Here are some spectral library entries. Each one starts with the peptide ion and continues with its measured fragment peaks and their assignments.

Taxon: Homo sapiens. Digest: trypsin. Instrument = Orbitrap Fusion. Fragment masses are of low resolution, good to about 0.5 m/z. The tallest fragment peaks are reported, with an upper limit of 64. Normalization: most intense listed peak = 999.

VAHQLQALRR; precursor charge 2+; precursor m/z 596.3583
129.2 101
130.2 140
175.2 753 y1
222.5 99
234.1 190
266.1 201
271.4 105
285.0 131
286.2 229
304.4 103
308.2 340 b3
325.1 186
355.3 125
356.2 183
357.1 286
358.1 329
378.0 106
384.7 119
433.7 122
436.4 170 b4
437.4 114
441.4 162
442.6 225
450.2 223
457.7 94
467.2 122
481.6 98
498.1 301
502.8 842
503.6 120
507.3 99
509.8 109
511.4 613 y8++
512.2 115
515.5 136 y4
518.6 152
522.8 116
531.3 108 b5-H2O
546.8 213
549.2 132 b5
551.8 213
564.6 89
566.3 113
570.6 121
572.3 103
575.2 123
578.1 136
579.2 198
581.9 93
587.2 245
587.8 999 prec-H2O++
588.5 282
739.5 385 y6-NH3
747.8 100
756.6 167 y6
757.4 91 y6 iso1
818.9 102
867.7 161
875.6 93
884.6 144 y7
1017.7 292 b9
1018.6 203 b9 iso1
1035.7 175
1036.7 103
Confidence: 99%